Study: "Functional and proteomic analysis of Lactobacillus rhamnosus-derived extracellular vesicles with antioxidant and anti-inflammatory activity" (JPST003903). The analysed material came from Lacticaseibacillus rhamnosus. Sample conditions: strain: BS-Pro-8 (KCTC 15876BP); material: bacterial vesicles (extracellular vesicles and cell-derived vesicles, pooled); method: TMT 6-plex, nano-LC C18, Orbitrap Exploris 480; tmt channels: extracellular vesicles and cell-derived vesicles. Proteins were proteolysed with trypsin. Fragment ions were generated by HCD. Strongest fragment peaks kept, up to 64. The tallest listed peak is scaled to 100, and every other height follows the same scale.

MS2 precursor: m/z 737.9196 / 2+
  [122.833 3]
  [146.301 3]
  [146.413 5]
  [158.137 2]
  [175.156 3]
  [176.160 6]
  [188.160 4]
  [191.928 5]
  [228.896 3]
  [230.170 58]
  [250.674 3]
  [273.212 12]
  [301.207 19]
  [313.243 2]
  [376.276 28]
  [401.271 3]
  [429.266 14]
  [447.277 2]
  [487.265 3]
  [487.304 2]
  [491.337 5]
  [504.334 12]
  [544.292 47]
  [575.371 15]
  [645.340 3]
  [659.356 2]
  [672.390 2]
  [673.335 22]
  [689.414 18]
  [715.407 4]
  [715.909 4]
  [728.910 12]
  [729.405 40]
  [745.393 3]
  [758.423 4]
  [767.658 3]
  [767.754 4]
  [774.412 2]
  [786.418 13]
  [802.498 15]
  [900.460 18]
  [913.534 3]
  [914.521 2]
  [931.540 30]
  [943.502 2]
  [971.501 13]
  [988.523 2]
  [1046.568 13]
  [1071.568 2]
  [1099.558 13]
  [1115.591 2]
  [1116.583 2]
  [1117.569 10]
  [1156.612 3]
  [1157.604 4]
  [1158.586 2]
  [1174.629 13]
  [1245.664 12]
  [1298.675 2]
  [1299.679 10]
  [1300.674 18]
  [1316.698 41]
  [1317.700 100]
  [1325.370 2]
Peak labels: 376.28 y1, 504.33 y2, 575.37 y3, 689.41 y4, 802.50 y5, 931.54 y6, 1046.57 y7, 1174.63 y8, 301.21 b1, 429.27 b2, 544.29 b3, 673.34 b4, 786.42 b5, 900.46 b6, 971.50 b7, 1099.56 b8, 487.30 y2-17, 672.39 y4-17, 913.53 y6-18, 914.52 y6-17, 1156.61 y8-18, 1157.60 y8-17, 273.21 a1, 401.27 a2, 645.34 a4, 758.42 a5, 943.50 a7, 1071.57 a8, 728.91 parent-18(2+), 729.41 parent-17(2+), 230.17 tag ion
Rank 1: (+229.16)-AQDELNAQK(+229.16) (prob. 0.99)
Mods: a TMT 6/10/11-plex tag on the N-terminus and a TMT 6/10/11-plex tag on K9; Elemental formula: C57[13C]8H109N15[15N]2O21; Theoretical neutral mass: 1473.8193 Da; Error: +3.6 ppm; Backbone bonds with an ion: 8 of 8; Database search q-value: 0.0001; Protein: PTS system mannose-specific EIIAB component (manX, A0A0D6U8M1); Observed mass: 1473.825 Da; Order not fixed by the main ion series: none